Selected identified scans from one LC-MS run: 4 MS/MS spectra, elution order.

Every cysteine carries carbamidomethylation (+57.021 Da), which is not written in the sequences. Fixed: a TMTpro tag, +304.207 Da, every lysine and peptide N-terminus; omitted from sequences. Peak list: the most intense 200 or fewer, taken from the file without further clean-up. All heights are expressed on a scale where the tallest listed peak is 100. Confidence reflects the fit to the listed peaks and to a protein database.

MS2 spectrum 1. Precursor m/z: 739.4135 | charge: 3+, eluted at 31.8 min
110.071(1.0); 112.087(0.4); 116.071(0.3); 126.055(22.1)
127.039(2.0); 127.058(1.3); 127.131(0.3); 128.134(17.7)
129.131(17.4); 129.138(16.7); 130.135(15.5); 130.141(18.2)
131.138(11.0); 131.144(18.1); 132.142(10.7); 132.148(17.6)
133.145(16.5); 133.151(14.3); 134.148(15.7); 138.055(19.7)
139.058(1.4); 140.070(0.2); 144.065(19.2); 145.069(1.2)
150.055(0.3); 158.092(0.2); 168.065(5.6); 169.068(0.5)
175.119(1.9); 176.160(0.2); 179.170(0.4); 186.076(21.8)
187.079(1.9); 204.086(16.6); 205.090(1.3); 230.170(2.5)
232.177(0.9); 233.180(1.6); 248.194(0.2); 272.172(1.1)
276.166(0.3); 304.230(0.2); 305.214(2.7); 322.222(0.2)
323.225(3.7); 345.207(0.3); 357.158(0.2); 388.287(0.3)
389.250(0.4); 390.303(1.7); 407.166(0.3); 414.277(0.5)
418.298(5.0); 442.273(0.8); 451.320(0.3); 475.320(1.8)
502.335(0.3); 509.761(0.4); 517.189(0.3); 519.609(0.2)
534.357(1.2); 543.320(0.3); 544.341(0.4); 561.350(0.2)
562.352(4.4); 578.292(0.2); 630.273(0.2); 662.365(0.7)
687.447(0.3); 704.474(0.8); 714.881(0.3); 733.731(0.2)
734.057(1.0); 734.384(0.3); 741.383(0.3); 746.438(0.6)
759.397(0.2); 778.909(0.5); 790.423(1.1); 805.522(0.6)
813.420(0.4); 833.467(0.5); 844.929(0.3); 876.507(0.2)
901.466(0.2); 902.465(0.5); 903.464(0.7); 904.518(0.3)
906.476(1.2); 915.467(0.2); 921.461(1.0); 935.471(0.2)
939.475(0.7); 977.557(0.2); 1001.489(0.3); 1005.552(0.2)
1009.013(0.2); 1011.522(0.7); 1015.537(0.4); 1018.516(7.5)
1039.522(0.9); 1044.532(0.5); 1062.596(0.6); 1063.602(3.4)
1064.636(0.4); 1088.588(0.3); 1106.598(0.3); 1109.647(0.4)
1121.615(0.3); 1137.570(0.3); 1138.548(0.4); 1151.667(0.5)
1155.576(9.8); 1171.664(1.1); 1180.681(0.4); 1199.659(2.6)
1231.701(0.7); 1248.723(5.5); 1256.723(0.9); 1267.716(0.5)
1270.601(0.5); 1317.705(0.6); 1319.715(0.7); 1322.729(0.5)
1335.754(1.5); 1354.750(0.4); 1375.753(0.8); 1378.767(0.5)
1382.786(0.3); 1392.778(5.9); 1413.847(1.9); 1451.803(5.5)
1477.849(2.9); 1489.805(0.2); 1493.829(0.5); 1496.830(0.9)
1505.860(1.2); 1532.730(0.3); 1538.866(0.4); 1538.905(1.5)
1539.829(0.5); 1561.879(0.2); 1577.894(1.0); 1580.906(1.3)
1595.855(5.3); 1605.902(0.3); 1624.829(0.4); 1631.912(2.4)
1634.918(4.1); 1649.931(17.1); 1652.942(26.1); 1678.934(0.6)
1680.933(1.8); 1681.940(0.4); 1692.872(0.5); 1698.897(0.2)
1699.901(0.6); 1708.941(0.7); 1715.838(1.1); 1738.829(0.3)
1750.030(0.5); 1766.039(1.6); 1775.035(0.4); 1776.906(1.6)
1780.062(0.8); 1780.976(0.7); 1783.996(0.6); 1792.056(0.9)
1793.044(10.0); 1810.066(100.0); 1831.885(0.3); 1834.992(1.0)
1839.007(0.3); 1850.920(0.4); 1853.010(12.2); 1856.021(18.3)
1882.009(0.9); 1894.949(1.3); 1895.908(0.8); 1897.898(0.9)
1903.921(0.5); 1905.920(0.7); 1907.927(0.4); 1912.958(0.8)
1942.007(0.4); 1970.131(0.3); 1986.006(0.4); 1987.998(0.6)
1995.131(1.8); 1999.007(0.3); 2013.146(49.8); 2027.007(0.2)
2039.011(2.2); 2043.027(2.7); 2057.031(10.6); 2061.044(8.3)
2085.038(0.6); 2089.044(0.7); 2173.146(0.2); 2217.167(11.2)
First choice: LGSPSSATTKPR with O-linked sugar of composition HexNAc2 (+406.159 Da); the site is not settled
Estimated confidence: very likely
Close rivals: none
Precursor neutral mass: 2215.219 Da
What each peak is:
112.087  immonium R-NH3
127.131  tag reporter
128.134  tag reporter
129.131  tag reporter
129.138  tag reporter
130.135  tag reporter
130.141  tag reporter
131.138  tag reporter
131.144  tag reporter
132.142  tag reporter
132.148  tag reporter
133.145  tag reporter
133.151  tag reporter
134.148  tag reporter
138.055  HexNAc fragment
139.058  HexNAc fragment isotope
144.065  HexNAc fragment
145.069  HexNAc fragment isotope
168.065  HexNAc-2H2O
169.068  HexNAc-2H2O isotope
175.119  y1
186.076  HexNAc-H2O
187.079  HexNAc-H2O isotope
204.086  HexNAc
205.090  HexNAc isotope
272.172  y2
305.214  tag ion
390.303  a1
418.298  b1
475.320  b2
534.357  a3
562.352  b3
1248.723  y9
1335.754  y10
1392.778  y11
1538.905  b10
1810.066  Y0
2013.146  Y1

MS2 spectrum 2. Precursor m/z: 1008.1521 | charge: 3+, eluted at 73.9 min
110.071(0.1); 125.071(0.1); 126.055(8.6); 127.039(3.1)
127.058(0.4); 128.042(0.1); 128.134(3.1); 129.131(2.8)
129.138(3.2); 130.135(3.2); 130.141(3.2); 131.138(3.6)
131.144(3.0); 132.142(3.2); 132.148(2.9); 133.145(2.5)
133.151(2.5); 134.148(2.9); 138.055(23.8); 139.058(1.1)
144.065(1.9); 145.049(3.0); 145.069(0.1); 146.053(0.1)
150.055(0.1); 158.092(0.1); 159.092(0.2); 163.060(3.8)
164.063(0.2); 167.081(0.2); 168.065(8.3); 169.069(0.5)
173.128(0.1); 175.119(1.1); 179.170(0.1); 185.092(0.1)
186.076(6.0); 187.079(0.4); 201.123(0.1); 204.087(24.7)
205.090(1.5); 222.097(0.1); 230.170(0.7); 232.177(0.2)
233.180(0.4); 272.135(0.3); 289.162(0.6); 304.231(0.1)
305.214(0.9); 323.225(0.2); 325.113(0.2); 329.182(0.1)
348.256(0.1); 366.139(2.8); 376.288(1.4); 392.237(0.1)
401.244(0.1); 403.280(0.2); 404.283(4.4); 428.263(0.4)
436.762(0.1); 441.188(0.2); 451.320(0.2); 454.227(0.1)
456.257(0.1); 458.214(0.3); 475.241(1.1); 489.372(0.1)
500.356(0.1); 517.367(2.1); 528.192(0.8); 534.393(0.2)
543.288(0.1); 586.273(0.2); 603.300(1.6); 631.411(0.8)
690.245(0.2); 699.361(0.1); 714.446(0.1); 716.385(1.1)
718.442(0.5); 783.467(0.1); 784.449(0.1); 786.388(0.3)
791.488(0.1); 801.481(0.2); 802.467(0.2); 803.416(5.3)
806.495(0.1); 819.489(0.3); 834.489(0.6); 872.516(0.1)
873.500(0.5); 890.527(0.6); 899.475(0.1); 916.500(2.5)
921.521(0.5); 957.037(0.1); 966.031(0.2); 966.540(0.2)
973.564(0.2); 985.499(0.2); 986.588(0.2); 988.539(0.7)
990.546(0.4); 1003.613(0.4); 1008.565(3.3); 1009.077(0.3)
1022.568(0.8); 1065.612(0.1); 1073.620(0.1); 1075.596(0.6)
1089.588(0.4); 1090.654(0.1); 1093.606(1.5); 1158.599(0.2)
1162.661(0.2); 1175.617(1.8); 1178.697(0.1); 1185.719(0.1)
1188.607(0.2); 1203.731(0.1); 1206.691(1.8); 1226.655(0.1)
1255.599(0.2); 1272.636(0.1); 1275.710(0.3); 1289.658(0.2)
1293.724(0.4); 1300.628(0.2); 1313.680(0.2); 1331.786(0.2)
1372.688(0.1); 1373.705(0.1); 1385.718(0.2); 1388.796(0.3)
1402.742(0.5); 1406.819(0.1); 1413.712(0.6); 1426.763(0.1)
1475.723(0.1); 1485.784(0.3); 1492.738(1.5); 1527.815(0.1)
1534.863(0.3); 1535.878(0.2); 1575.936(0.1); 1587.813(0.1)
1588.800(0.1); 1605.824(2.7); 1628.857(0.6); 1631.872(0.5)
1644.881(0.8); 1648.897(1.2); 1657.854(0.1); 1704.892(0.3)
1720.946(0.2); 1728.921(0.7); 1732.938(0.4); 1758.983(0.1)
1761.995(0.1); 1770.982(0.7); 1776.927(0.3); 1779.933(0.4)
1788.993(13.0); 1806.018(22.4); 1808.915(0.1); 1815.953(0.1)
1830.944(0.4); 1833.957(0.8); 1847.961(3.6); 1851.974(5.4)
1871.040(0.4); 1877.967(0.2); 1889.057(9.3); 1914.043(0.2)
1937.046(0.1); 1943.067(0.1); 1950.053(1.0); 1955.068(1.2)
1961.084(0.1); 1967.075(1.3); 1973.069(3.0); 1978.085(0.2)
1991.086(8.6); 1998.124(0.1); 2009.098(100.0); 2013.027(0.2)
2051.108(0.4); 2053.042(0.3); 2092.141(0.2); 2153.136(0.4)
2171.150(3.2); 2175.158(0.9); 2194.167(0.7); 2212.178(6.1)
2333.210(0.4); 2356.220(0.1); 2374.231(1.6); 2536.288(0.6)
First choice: VLN(HexNAc2Hex5)STAISLQWNR
Estimated confidence: very likely
Close rivals: none
Formula: C120[13C]7H209N23[15N]2O58
Mass error: -0.1 ppm
Explained intensity: 69%
Precursor neutral mass: 3021.434 Da
Order not shown by the fragments: S4-A6, W11-N12
What each peak is:
128.134  tag reporter
129.131  tag reporter
129.138  tag reporter
130.135  tag reporter
130.141  tag reporter
131.138  tag reporter
131.144  tag reporter
132.142  tag reporter
132.148  tag reporter
133.145  tag reporter
133.151  tag reporter
134.148  tag reporter
138.055  HexNAc fragment
139.058  HexNAc fragment isotope
144.065  HexNAc fragment
145.069  HexNAc fragment isotope
168.065  HexNAc-2H2O
169.069  HexNAc-2H2O isotope
173.128  IS-CO internal
175.119  y1
186.076  HexNAc-H2O
187.079  HexNAc-H2O isotope
201.123  IS internal
204.087  HexNAc
205.090  HexNAc isotope
305.214  tag ion
329.182  SLQ internal
366.139  HexHexNAc
376.288  a1
404.283  b1
475.241  y3
517.367  b2
603.300  y4
716.385  y5
803.416  y6
916.500  y7
1175.617  y10
1806.018  Y0
2009.098  Y1
2212.178  Y2
2374.231  Y3

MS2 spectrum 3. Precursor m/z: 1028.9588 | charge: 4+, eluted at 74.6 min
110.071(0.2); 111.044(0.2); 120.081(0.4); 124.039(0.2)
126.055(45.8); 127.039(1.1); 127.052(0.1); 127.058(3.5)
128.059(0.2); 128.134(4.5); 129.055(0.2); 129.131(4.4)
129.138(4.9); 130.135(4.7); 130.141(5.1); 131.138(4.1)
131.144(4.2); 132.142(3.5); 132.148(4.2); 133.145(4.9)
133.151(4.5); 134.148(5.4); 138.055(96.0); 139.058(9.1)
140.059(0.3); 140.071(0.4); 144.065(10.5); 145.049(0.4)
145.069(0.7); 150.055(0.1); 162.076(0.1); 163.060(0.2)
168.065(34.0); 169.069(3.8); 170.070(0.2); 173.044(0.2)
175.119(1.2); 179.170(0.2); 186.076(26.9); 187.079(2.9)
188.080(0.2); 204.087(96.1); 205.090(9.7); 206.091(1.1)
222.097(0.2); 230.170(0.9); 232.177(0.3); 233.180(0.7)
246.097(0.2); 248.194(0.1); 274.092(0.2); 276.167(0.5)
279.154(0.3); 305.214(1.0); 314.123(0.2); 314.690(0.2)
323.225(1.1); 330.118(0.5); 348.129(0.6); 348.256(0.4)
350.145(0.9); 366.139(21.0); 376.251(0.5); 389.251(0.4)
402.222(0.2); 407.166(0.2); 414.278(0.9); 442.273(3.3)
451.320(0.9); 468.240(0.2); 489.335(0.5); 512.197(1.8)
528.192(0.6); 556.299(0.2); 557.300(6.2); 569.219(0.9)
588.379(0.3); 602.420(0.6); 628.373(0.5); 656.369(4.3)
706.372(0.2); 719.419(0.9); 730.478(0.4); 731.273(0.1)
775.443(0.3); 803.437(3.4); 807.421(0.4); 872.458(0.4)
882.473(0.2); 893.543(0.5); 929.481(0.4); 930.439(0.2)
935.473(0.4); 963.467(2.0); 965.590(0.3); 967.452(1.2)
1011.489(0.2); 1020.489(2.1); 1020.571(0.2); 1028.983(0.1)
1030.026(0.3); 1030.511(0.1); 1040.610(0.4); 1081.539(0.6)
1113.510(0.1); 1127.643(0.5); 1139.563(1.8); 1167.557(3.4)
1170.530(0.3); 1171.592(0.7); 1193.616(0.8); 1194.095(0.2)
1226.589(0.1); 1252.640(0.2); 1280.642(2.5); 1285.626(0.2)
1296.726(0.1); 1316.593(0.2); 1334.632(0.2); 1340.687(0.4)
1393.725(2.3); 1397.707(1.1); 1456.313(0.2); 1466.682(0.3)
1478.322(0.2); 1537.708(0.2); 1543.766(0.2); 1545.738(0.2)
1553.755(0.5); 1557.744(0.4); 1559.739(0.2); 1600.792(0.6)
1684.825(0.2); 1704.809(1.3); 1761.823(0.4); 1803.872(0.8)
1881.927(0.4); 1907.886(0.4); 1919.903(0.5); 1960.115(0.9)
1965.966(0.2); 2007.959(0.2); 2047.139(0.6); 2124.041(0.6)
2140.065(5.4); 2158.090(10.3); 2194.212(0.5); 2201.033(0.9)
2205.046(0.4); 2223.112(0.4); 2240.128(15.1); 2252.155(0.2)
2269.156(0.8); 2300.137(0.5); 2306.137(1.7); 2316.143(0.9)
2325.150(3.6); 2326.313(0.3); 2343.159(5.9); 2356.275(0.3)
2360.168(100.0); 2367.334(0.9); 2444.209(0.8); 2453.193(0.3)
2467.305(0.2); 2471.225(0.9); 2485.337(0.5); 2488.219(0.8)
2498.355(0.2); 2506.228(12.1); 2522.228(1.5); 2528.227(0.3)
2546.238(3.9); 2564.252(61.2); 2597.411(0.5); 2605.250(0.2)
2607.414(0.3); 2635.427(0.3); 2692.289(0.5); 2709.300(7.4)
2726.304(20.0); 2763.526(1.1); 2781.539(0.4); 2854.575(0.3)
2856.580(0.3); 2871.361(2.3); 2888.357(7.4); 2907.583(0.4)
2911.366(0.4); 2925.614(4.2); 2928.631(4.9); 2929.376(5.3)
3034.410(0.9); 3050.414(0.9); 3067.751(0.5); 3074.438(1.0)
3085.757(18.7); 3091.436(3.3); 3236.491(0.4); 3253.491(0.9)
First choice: HDVFCGFLLCTNLTR plus an N-glycan near 1956 Da; its composition is open
Estimated confidence: very likely
Close rivals: none
Precursor neutral mass: 4111.806 Da
What each peak is:
128.134  tag reporter
129.131  tag reporter
129.138  tag reporter
130.135  tag reporter
130.141  tag reporter
131.138  tag reporter
131.144  tag reporter
132.142  tag reporter
132.148  tag reporter
133.145  tag reporter
133.151  tag reporter
134.148  tag reporter
138.055  HexNAc fragment
139.058  HexNAc fragment isotope
144.065  HexNAc fragment
145.069  HexNAc fragment isotope
168.065  HexNAc-2H2O
169.069  HexNAc-2H2O isotope
170.070  HexNAc-2H2O 2nd isotope
175.119  y1
186.076  HexNAc-H2O
187.079  HexNAc-H2O isotope
188.080  HexNAc-H2O 2nd isotope
204.087  HexNAc
205.090  HexNAc isotope
206.091  HexNAc 2nd isotope
305.214  tag ion
366.139  HexHexNAc
442.273  b1
512.197  HexHexNAcFuc
557.300  b2
656.369  b3
775.443  a4
803.437  b4
935.473  a5
963.467  b5
1020.489  b6
1139.563  a7
1167.557  b7
1252.640  a8
1280.642  b8
1393.725  b9
2360.168  Y1
2506.228  Y1+Fuc
2709.300  Y2+Fuc

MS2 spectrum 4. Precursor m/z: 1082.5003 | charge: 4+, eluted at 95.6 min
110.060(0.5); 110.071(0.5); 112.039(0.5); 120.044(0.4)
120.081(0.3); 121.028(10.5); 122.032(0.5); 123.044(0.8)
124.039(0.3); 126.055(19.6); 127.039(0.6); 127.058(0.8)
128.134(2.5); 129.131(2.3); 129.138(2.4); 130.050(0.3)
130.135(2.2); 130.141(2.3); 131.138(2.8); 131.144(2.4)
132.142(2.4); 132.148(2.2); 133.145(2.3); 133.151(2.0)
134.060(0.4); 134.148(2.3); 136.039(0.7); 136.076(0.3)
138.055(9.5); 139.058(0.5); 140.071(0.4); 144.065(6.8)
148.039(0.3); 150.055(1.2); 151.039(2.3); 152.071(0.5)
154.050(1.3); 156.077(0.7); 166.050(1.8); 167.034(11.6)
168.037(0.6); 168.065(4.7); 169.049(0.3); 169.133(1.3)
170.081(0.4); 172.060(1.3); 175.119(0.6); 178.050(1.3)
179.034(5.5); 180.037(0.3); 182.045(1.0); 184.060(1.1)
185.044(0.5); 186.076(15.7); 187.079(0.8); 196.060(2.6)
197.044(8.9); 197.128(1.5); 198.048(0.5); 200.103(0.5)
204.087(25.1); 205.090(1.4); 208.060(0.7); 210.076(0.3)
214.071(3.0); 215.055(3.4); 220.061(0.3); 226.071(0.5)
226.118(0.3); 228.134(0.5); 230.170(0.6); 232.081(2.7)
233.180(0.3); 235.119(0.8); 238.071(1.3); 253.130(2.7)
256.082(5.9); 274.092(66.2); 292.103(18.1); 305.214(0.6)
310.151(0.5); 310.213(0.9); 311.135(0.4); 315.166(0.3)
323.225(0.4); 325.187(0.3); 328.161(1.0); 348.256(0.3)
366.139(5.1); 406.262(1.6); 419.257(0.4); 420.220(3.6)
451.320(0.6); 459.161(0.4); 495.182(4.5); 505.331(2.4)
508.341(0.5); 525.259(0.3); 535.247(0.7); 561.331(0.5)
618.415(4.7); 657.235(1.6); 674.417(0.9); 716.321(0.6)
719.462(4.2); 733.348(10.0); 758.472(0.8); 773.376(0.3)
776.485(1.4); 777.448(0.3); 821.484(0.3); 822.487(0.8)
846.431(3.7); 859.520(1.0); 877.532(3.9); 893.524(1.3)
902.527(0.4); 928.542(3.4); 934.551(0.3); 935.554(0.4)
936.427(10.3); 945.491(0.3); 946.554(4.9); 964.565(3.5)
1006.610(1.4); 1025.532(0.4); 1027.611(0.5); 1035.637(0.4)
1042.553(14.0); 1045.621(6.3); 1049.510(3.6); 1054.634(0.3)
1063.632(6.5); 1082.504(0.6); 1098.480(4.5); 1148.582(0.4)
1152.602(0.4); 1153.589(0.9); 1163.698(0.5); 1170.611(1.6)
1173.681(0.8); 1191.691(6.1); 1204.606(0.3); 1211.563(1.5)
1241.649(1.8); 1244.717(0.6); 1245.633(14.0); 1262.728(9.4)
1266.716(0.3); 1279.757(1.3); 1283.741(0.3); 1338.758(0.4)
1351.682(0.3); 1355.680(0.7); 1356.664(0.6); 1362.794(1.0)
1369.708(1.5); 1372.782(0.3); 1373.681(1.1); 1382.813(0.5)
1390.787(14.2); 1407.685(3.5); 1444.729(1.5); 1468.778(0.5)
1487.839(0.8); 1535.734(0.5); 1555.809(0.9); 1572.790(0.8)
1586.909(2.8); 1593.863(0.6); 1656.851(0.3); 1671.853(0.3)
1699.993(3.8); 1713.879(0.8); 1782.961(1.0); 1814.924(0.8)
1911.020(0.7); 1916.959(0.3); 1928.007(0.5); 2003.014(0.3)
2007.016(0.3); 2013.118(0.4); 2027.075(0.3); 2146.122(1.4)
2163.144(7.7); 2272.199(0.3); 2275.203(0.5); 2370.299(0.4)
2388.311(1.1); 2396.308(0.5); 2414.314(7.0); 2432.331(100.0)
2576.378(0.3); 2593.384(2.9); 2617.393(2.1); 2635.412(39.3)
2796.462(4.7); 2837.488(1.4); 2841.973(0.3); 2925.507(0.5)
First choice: TVLTGTSVQAQPVLPTDSASR with O-linked sugar of composition HexNAc2Hex2NeuAc4 (+1894.646 Da); the site is not settled
Estimated confidence: very likely
Close rivals: none
Precursor neutral mass: 4325.972 Da
What each peak is:
128.134  tag reporter
129.131  tag reporter
129.138  tag reporter
130.135  tag reporter
130.141  tag reporter
131.138  tag reporter
131.144  tag reporter
132.142  tag reporter
132.148  tag reporter
133.145  tag reporter
133.151  tag reporter
134.148  tag reporter
138.055  HexNAc fragment
139.058  HexNAc fragment isotope
144.065  HexNAc fragment
168.065  HexNAc-2H2O
169.133  PV-CO internal
186.076  HexNAc-H2O
187.079  HexNAc-H2O isotope
197.128  PV internal
200.103  QA internal
204.087  HexNAc
205.090  HexNAc isotope
226.118  QP internal
228.134  VQ internal
274.092  NeuAc-H2O
292.103  NeuAc
305.214  tag ion
310.213  PVL internal
315.166  SVQ internal
325.187  QPV internal
328.161  QAQ internal
366.139  HexHexNAc
406.262  b1
420.220  y4
505.331  b2
618.415  b3
657.235  HexHexNAcNeuAc
719.462  b4
733.348  y7
776.485  b5
846.431  y8
877.532  b6
946.554  b7-H2O
964.565  b7
1035.637  a8
1042.553  y10
1045.621  b8-H2O
1063.632  b8
1082.504  prec++++
1163.698  a9
1170.611  y11
1191.691  b9
1241.649  y12
1262.728  b10
1362.794  a11
1369.708  y13
1390.787  b11
1586.909  b13
1699.993  b14
2432.331  Y0
2635.412  Y1

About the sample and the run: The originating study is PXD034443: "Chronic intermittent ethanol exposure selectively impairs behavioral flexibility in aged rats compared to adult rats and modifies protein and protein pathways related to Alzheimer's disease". In terms of species, the sample is from Rattus norvegicus. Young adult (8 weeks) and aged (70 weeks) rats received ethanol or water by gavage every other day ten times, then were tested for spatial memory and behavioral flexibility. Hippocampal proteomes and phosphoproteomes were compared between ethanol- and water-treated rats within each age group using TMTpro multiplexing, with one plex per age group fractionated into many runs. Experimental condition: material: hippocampus; time: aged (70 weeks old at start); tmt mix: ethanol gavage and water gavage rats; fraction: 12. Proteins were subjected to digestion with trypsin. The instrument was Q Exactive HF.